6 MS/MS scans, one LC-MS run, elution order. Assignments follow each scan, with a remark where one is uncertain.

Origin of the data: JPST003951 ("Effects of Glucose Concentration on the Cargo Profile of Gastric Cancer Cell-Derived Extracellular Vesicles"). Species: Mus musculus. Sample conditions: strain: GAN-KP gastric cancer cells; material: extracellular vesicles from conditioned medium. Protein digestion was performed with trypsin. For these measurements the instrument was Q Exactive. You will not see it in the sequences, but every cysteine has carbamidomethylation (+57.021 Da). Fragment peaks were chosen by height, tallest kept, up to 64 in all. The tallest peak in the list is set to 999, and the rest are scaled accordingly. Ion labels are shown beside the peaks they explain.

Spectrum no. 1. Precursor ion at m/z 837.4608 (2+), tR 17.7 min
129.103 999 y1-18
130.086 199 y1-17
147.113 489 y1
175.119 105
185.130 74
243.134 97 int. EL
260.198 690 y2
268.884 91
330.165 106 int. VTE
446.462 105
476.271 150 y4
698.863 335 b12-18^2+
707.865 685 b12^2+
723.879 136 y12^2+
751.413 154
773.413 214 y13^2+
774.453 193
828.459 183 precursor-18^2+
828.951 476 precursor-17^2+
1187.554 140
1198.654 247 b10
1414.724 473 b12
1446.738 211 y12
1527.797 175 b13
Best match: KVTEENRELVSELK (90%)
Modifications: none; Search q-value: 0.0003; From protein: Thrombospondin-1 (Thbs1, P35441); Position in protein: 300-313; Organism: Mus musculus; Order taken from the database: T3-V10, S11-E12

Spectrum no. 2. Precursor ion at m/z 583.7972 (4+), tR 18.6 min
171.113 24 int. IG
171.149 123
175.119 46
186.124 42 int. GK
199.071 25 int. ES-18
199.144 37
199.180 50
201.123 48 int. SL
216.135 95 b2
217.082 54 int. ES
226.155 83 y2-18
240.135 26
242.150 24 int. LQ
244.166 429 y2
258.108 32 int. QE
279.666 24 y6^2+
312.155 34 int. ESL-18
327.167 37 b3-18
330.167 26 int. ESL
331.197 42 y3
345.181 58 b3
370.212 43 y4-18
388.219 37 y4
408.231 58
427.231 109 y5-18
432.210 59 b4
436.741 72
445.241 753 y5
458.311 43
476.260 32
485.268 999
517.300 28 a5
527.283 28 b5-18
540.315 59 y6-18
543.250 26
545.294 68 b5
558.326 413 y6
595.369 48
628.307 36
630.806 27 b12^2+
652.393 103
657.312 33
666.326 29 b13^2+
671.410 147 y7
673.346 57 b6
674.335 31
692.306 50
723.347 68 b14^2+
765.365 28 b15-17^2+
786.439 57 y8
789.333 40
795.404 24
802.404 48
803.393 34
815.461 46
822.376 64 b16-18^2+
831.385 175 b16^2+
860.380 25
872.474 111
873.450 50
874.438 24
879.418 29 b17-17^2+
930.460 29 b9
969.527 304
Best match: SKESLQEAGKSDANTDLIGGSPK (99%)
Modifications: none; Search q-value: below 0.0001; From protein: Monocarboxylate transporter 1 (Slc16a1, P53986); Position in protein: 210-232; Organism: Mus musculus; Order taken from the database: S1-K2, E7-G9, K10-D12, P22-K23

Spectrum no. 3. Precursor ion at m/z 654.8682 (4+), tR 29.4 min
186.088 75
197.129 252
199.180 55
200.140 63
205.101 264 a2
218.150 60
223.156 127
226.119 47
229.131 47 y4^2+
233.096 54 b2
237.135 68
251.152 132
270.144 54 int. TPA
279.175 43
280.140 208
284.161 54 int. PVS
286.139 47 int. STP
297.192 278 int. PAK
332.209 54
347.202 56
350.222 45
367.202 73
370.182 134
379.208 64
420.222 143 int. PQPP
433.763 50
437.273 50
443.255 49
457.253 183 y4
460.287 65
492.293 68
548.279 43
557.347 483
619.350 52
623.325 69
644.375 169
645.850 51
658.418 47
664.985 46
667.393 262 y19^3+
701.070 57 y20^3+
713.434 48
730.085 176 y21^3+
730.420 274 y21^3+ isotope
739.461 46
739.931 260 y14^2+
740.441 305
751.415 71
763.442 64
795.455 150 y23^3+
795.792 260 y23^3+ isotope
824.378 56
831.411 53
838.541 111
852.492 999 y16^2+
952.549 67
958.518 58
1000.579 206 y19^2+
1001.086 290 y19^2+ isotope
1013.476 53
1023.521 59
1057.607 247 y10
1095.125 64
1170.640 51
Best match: TMPVSTPAKPQPPARPPPPVLPANR (90%)
Modifications: none; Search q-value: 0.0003; From protein: Programmed cell death 6-interacting protein (Pdcd6ip, Q80Y09); Position in protein: 746-770; Organism: Mus musculus; Order taken from the database: T1-M2, P3-V4, P7-K9, P10-Q11, P12-R15, P16-L21, P22-R25

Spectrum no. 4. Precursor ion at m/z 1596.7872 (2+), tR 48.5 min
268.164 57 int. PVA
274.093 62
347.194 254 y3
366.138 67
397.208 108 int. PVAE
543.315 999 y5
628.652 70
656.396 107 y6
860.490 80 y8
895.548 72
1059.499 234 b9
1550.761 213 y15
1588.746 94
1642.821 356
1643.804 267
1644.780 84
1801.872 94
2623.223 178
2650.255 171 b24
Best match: TTEELDRVDQNELVSASESQTGFLPVAEK (60%)

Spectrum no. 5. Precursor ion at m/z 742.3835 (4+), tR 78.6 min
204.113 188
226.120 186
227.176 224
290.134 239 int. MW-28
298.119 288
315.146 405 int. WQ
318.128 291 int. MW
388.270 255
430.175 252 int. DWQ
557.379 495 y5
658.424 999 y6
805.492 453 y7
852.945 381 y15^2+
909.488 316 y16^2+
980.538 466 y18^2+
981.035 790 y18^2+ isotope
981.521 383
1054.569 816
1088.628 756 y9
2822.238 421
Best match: LDWQMWFAALGPHTHSPWFTGLVLR (90%)
Modifications: none; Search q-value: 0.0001; From protein: Lipase maturation factor 2 (Lmf2, Q8C3X8); Position in protein: 503-527; Organism: Mus musculus; Order taken from the database: L1-F7, G11-S16, P17-W18, G21-R25

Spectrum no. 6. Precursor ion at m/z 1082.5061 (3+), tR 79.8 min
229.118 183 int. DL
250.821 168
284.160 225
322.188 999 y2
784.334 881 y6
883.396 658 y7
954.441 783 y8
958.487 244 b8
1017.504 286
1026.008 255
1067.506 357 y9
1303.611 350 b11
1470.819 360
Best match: KMDLIDLEDETIDAEVM(ox)NSLAVTMDDFR (90%)
Modifications: oxidation on M17; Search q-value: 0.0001; From protein: Transitional endoplasmic reticulum ATPase (Vcp, Q01853); Position in protein: 426-453; Organism: Mus musculus; Order taken from the database: K1-E8, D9-T11, I12-S19, T23-D26, F27-R28